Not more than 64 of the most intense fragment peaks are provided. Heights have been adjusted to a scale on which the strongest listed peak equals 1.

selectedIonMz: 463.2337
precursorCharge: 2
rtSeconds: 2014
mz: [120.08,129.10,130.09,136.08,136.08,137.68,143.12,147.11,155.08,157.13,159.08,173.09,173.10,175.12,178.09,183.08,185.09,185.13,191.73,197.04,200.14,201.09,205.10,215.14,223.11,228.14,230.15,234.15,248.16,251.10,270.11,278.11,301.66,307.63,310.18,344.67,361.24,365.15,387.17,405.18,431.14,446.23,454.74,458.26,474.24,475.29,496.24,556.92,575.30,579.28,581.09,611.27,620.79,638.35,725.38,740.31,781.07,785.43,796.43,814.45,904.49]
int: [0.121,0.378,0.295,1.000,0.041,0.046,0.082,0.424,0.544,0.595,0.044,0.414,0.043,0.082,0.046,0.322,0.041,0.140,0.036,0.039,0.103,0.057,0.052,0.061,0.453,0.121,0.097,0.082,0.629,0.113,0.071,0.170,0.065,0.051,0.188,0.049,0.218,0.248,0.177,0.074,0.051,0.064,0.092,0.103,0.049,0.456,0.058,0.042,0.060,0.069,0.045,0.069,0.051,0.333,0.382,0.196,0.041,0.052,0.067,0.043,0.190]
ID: EASYNITK, 0.99
Theoretical neutral mass: 924.4553 Da
Precursor error: -2.6 ppm
Measured neutral mass: 924.453 Da
Residues the ladder does not order: none
Ion assignments: 136.08: imm. Y | 248.16: y2 | 475.29: y4 | 223.11: int. SY-28 | 147.11: y1 | 173.09: a2 | 725.38: y6 | 129.10: y1-18 | 638.35: y5 | 183.08: b2-18 | 130.09: y1-17 | 365.15: int. SYN | 361.24: y3 | 278.11: int. YN | 228.14: int. NI | 251.10: int. SY | 458.26: y4-17 | 200.14: int. NI-28 | 230.15: y2-18 | 270.11: b3-18 | 796.43: y7 | 215.14: int. IT | 201.09: b2 | 159.08: int. AS

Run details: Taxonomy: Marchantia polymorpha. The proteins had been digested by trypsin. Tandem mass spectra were obtained on Orbitrap Exploris 480 by means of HCD fragmentation.